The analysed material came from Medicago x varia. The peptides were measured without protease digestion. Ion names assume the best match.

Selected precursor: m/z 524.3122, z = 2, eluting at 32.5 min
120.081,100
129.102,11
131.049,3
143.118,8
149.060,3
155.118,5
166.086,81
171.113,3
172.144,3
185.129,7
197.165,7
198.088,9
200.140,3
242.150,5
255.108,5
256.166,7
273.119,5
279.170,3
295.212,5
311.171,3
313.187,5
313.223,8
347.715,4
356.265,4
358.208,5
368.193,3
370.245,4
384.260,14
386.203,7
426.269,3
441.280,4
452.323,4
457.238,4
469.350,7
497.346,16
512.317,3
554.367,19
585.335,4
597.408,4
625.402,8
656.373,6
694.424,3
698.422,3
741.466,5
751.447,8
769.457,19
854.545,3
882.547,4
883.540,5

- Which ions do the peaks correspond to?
  120.081 → Imm-F
143.118 → internal LG-CO
166.086 → y1
171.113 → internal LG
172.144 → a2
185.129 → internal AL
200.140 → b2
242.150 → internal ALG
256.166 → internal ALA
273.119 → internal GASG
279.170 → y2
295.212 → b3-H2O
313.187 → internal ALGA
313.223 → b3
347.715 → b8-H2O(2+)
356.265 → a4
384.260 → b4
469.350 → a5
497.346 → b5
554.367 → b6
597.408 → a7
625.402 → b7
694.424 → b8-H2O
741.466 → a9
751.447 → b9-H2O
769.457 → b9
854.545 → a10
882.547 → b10

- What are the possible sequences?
  KALALGASGIF (99%)

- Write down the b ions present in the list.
  b2, b3, b4, b5, b6, b7, b9 and b10.

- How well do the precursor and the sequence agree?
  By calculation the m/z is 524.3135, which means an error of -2.5 ppm.

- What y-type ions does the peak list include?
  y1 and y2.